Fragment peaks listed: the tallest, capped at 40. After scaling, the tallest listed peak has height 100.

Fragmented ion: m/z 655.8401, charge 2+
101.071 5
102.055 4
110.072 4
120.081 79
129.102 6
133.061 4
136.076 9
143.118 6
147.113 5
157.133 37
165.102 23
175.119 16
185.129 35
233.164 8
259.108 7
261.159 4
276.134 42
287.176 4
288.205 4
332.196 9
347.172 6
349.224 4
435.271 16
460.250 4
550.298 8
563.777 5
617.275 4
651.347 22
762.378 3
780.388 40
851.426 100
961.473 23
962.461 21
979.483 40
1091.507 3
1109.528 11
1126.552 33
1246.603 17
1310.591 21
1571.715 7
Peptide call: ALFQAETDFLR [99%]
Chemical formula: C60H91N15O18
Mass error: -0.8 ppm
Matched intensity: 82%
Bond coverage: 9 of 10
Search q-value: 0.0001
Peak annotations:
m/z 175.119: y1
m/z 288.205: y2
m/z 435.271: y3
m/z 550.298: y4
m/z 651.347: y5
m/z 780.388: y6
m/z 851.426: y7
m/z 979.483: y8
m/z 1126.552: y9
m/z 563.777: y9²⁺
m/z 185.129: b2
m/z 332.196: b3
m/z 460.250: b4
m/z 762.378: y6-H2O
m/z 961.473: y8-H2O
m/z 962.461: y8-NH3
m/z 1109.528: y9-NH3
m/z 157.133: a2
m/z 233.164: int LF-CO
m/z 261.159: int LF
m/z 276.134: int FQ
m/z 347.172: int FQA
m/z 101.071: imm Q
m/z 102.055: imm E
m/z 120.081: imm F

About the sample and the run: This sample is of Arabidopsis thaliana origin. Recorded for this sample: strain: Col-0; material: root; treatment: biotin 150 µM, 1 h; extract: streptavidin pull-down of biotinylated proteins. The sample was digested using trypsin. Instrument: Q Exactive HF. The peak lists were processed by MaxQuant, which moves fragments of known charge to their 1+ m/z.